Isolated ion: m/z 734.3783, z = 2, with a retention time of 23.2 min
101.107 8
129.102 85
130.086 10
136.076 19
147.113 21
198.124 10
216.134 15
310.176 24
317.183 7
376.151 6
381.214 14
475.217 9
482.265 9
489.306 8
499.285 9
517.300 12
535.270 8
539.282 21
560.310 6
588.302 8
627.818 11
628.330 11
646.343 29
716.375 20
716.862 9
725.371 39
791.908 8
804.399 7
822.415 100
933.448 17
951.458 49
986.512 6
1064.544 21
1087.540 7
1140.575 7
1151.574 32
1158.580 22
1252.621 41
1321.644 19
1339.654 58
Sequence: KSTSIEPWGTAYK (0.99)
Error: +1.0 ppm
Intensity explained: 85%
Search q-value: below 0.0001
From protein: TonB-dependent receptor plug (Celly_2339, F0RGV4)
Residues: 495-507
Protein's organism: Cellulophaga lytica
Stretches of unproven order: P7-W8
Matched peaks:
  101.107 a(1)
  129.102 y(1)-H2O
  130.086 y(1)-NH3
  136.076 imm Y
  147.113 y(1)
  198.124 b(2)-H2O
  216.134 b(2)
  310.176 y(2)
  317.183 b(3)
  381.214 y(3)
  482.265 y(4)
  489.306 a(5)
  499.285 b(5)-H2O
  517.300 b(5)
  535.270 b(10)-H2O 2+
  539.282 y(5)
  628.330 b(6)-H2O
  646.343 b(6)
  804.399 y(7)-H2O
  822.415 y(7)
  933.448 y(8)-H2O
  951.458 y(8)
  1064.544 y(9)
  1087.540 b(10)
  1140.575 b(11)-H2O
  1151.574 y(10)
  1158.580 b(11)
  1252.621 y(11)
  1321.644 b(12)
  1339.654 y(12)

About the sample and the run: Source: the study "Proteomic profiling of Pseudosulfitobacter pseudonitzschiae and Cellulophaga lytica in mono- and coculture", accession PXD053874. The study's record names Cellulophaga lytica and Pseudosulfitobacter pseudonitzschiae. The peptides come from proteins digested with trypsin. Spectra were acquired by HCD fragmentation; the instrument was Orbitrap Exploris 480.